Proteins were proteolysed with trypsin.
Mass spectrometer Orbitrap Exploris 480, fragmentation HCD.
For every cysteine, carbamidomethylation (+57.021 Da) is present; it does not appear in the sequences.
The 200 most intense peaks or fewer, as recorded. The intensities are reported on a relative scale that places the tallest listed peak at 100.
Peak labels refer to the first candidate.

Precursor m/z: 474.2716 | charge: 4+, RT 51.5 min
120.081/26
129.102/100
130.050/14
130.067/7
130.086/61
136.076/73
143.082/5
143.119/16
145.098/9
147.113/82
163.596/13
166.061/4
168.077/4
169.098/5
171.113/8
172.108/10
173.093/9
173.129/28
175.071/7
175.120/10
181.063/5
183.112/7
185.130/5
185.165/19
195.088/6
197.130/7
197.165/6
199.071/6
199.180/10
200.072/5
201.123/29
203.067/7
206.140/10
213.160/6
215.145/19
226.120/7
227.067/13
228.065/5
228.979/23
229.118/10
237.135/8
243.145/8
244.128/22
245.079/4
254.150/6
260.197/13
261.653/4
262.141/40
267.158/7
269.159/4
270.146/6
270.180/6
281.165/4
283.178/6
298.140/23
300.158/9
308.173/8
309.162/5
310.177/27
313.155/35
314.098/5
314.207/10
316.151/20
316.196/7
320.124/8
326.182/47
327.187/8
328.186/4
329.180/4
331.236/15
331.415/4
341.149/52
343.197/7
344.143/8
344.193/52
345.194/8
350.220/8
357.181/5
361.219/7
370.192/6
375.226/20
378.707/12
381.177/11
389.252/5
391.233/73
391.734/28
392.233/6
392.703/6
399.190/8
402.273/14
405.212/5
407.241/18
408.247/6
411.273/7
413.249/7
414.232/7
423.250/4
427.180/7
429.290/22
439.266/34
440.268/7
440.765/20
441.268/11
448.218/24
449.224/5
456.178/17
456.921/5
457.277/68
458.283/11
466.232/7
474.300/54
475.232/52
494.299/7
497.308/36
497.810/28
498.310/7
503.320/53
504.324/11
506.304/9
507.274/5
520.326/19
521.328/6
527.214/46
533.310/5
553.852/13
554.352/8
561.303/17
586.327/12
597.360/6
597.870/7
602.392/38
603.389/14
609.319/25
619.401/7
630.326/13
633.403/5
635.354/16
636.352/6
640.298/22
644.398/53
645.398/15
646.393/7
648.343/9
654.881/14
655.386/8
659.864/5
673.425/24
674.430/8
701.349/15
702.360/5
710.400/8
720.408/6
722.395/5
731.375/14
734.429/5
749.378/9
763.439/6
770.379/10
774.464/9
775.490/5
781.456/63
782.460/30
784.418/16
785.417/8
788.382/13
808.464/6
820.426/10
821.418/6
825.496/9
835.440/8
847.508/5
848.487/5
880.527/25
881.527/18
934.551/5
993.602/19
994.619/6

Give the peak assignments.
y1 at 147.113, y2 at 262.141, y3 at 375.226, y6 at 644.398, y7 at 781.456, y7++ at 391.233, y8 at 880.527, y8++ at 440.765, y9 at 993.602, y9++ at 497.308, y10++ at 553.852, y11++ at 597.360, y12++ at 654.881, b3 at 243.145, b4 at 344.193, b5 at 457.277, b6 at 586.327, b7 at 701.349, b8 at 788.382, y1-H2O at 129.102, y1-NH3 at 130.086, y2-H2O at 244.128, y7-H2O at 763.439, y13-H2O++ at 710.400, b2-NH3 at 169.098, b3-NH3 at 226.120, b4-H2O at 326.182, b4-H2O++ at 163.596, b5-H2O at 439.266, b8-H2O at 770.379, b16-NH3++ at 808.464, a4 at 316.196, internal GLV at 270.180, internal DSI-H2O at 298.140, internal HGL at 308.173, internal SIL at 314.207, internal DSI at 316.151, internal VLD at 328.186, internal GGTI at 329.180, internal LVH at 350.220, internal LVHG at 407.241, internal LVLD at 441.268, b4-H2O isotope at 327.187, b4 isotope at 345.194, y7++ isotope at 391.734, y7++ 2nd isotope at 392.233, internal LVHG isotope at 408.247, b5-H2O isotope at 440.268, b5 isotope at 458.283, y9++ isotope at 497.810, y9++ 2nd isotope at 498.310, y10++ isotope at 554.352, y6 isotope at 645.398, y12++ isotope at 655.386, y7 isotope at 782.460, y8 isotope at 881.527

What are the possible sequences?
KGGTIEDSILVHGLVLDK
Certainty: almost certain, 99%

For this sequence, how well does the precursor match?
The calculated m/z comes out at 474.2716, for an error of +0.1 ppm.

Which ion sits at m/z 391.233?
That peak, m/z 391.233, is y7++: the last 7 residues (HGLVLDK), charge 2+.